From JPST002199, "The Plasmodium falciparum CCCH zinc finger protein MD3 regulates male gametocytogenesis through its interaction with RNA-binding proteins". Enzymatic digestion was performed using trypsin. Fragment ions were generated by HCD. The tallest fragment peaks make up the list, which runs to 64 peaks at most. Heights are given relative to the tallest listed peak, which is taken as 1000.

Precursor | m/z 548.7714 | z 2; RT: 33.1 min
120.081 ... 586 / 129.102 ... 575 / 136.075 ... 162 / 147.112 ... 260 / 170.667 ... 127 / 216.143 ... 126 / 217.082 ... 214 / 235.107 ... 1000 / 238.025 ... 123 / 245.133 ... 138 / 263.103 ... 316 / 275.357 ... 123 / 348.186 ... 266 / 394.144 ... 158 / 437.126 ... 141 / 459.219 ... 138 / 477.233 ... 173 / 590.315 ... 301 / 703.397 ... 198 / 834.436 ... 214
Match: DFMLIESNK
Estimated confidence: 99%
Lower-ranked matches: n/a
PTMs: none | Formula: C48H77N11O16S | Matched intensity: 85% | Cleavages seen: 6 of 8 | Neutral mass: 1095.528 Da | Residues the ladder does not order: D1-F2, S7-N8
Assigned peaks: 120.081 (imm F); 129.102 (y1-H2O); 147.112 (y1); 217.082 (int ES); 235.107 (a2); 245.133 (int ML); 263.103 (b2); 348.186 (y3); 394.144 (b3); 459.219 (y4-H2O); 477.233 (y4); 590.315 (y5); 703.397 (y6); 834.436 (y7)